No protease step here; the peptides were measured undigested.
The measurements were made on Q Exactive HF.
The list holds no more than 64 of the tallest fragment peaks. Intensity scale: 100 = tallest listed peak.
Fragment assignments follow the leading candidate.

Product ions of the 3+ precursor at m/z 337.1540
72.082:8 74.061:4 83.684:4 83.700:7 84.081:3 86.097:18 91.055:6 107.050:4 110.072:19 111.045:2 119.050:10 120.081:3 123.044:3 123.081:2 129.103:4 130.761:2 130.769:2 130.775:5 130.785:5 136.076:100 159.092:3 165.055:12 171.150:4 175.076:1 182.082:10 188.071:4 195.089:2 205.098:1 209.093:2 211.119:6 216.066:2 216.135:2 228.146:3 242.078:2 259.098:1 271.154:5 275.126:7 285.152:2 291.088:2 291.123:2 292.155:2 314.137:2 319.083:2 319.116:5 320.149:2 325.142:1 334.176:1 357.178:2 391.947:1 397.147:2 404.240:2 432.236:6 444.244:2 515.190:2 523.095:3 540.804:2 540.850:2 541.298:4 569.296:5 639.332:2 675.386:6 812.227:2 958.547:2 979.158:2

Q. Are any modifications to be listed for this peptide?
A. No, none to report.

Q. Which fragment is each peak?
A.
- imm(H), 110.072
- imm(F), 120.081
- imm(Y), 136.076
- y1+, 182.082
- int GH, 195.089
- int FG, 205.098
- b2-NH3+, 211.119
- b2+, 228.146
- b5++, 285.152
- b7++, 357.178
- int HGSD, 397.147
- a4+, 404.240
- b4+, 432.236
- a5+, 541.298
- b5+, 569.296

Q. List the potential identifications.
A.
- ARFGHGSDY | 0.99

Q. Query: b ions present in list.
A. b2, b4, b5 and b7.

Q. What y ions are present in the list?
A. y1.

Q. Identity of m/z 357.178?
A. At m/z 357.178 the ion is b7++, which denotes the first 7 residues (ARFGHGS), charge 2+.

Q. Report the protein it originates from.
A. SAFB-like transcription modulator (SLTM, Q9NWH9), residues 753 to 761.